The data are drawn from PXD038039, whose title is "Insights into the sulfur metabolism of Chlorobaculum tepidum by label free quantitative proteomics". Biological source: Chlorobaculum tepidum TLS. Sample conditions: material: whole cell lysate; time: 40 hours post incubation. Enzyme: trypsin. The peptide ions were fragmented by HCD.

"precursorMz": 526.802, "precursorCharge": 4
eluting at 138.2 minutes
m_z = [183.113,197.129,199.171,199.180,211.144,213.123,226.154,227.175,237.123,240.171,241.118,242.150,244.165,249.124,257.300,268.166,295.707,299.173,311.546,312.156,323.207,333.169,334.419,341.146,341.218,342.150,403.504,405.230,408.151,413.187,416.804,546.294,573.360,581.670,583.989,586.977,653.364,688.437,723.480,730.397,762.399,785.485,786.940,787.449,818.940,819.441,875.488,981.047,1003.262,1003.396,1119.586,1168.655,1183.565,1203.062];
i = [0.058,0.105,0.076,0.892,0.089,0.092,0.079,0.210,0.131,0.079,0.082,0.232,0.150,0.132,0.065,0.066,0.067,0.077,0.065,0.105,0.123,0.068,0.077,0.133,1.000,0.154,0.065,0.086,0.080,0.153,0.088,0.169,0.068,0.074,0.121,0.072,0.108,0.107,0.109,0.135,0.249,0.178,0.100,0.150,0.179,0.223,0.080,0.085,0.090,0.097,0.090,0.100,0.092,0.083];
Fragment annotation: 244.165 -> y2, 341.218 -> y3, 723.480 -> y7, 1168.655 -> y11, 653.364 -> y12 2+, 762.399 -> y14 2+, 818.940 -> y15 2+, 546.294 -> y15 3+, 875.488 -> y16 2+, 583.989 -> y16 3+, 227.175 -> b2, 226.154 -> y2-H2O, 323.207 -> y3-H2O, 730.397 -> y14-CH4SO 2+, 786.940 -> y15-CH4SO 2+, 199.180 -> a2, 211.144 -> int(LP), 242.150 -> int(IGA), 787.449 -> y15-CH4SO 2+ 13C, 819.441 -> y15 2+ 13C
Peptide: LIGALIM[+15.9949]AHSDDKGLVLPPK
Match probability: 0.90
Molecular formula: C95H162N24O27S
Monoisotopic mass: 2103.1762 Da
Intensity explained: 59%
Bond coverage: 9 of 19
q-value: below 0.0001
From protein: Proline--tRNA ligase (proS, Q8KCD1)
Protein's organism: Chlorobaculum tepidum
Neutral mass: 2103.179 Da